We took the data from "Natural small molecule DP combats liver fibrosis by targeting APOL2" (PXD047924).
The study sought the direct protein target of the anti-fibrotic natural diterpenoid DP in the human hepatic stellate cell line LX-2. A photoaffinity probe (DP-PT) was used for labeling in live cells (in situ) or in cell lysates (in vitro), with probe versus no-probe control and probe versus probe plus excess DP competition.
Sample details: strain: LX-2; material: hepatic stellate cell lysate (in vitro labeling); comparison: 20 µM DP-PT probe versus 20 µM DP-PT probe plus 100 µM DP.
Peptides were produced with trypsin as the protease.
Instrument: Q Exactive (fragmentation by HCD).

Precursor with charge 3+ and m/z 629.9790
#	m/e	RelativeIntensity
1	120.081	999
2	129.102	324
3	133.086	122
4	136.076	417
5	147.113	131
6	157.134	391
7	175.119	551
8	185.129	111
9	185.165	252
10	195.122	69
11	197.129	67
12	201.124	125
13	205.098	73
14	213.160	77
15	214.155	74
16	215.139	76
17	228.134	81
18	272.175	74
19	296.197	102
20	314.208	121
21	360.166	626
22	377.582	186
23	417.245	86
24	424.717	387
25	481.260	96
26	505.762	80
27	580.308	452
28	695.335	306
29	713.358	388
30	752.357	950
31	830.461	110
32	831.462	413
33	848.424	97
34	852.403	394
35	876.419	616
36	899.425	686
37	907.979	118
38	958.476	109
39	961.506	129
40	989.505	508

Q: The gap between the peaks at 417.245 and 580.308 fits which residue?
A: That is a gap of 163.063, so it matches tyrosine (Y) (residue mass 163.063).

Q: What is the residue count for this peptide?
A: 15 residues in total.

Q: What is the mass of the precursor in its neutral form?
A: The neutral mass is 1886.915 Da, from (m/z − 1.00728) × 3.

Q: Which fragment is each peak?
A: y1 = 175.119, y3 = 417.245, y4 = 580.308, y5 = 695.335, y6 = 752.357, y7 = 899.425, y13^2+ = 852.403, b2 = 185.129, b6 = 713.358, b7 = 876.419, b8 = 989.505, a2 = 157.134, a7 = 848.424, a8 = 961.506, int FG = 205.098, F immonium = 120.081, Y immonium = 136.076

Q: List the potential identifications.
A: ALQERDYIFGN[Deamidated]YIER
Assignment confidence: very strong

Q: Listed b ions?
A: b2, b6, b7 and b8.

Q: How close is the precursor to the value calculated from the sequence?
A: The expected m/z is 629.9794, making the error -0.6 ppm.

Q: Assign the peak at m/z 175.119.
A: mz=175.119; ion=y1; description=the last residue (R), charge 1+